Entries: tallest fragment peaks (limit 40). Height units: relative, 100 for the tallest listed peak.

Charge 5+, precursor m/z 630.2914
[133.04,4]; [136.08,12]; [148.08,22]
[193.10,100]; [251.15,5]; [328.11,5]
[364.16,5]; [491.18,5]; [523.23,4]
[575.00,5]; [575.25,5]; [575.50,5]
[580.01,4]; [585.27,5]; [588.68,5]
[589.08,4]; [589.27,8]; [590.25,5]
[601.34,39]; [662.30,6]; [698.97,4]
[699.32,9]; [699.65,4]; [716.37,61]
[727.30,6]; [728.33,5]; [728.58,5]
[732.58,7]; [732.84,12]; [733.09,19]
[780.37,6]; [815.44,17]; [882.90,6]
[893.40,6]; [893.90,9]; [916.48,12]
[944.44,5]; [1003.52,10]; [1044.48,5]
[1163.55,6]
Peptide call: YPDDYVH(cam)ISSKPC(cam)DLHC(cam)STVDGQRQL (confidence 20%); or (cam)-YPDDYVHISSKPC(cam)DLHC(cam)STVDGQRQL (confidence 10%)
These differ only in where the modification sits.
Assigned peaks under the best match: immonium C(cam) (133.04), immonium Y (136.08), int. PDD (328.11), b4 (491.18), int. PDDYV (590.25), y5 (601.34), b16^3 (662.30), y6 (716.37), y7 (815.44), y15^2 (893.40), y15^2 iso1 (893.90), y8 (916.48), y9 (1003.52), y18^2 (1044.48), y10 (1163.55)

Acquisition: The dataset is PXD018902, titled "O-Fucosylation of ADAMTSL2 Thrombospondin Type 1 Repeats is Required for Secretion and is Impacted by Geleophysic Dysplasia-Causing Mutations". The sample under study is from Mus musculus. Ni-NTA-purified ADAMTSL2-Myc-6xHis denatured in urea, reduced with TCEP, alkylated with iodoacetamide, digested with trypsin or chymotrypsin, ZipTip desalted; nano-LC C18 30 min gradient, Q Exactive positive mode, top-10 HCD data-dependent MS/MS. Sample conditions: strain: HEK293T (expression host); material: purified recombinant ADAMTSL2-Myc-6xHis protein. The sample was digested using chymotrypsin. Mass spectrometer: Q Exactive. Fragmentation method: HCD.